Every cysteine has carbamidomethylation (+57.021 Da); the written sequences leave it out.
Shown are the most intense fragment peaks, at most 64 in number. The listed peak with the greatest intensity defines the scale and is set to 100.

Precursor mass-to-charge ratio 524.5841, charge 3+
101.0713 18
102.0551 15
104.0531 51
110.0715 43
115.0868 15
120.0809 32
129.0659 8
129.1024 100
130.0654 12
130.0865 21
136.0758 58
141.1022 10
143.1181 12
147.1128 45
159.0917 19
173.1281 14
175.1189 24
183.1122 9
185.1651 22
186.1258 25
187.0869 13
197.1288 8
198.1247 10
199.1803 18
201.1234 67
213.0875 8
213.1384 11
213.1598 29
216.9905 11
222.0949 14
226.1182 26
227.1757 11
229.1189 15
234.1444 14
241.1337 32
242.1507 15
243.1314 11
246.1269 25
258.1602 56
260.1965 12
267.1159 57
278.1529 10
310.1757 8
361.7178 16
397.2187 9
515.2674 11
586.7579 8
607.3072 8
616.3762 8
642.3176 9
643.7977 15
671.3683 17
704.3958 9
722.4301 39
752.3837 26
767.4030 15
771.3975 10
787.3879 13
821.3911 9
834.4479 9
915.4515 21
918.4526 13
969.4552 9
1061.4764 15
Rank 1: WVPQMADHTEVMK
Assignment confidence: firm
Alternative assignments: none
Precursor error: +2.1 ppm; Bonds covered: 5 of 12; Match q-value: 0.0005; Neutral mass: 1570.730 Da
Peak annotations:
  101.07 imm(Q)
  102.06 imm(E)
  104.05 imm(M)
  110.07 imm(H)
  129.10 y1-H2O
  130.09 y1-NH3
  147.11 y1
  159.09 imm(W)
  258.16 a2
  278.15 y2
  586.76 y10-NH3(2+)
  607.31 y5
  643.80 y11(2+)
  1061.48 y9

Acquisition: The specimen is from Homo sapiens. Sample details: material: brain tissue; clinical group: idiopathic Parkinson's disease. The proteins were cleaved with trypsin. The measurements used Q Exactive HF as the mass spectrometer and HCD for fragmentation.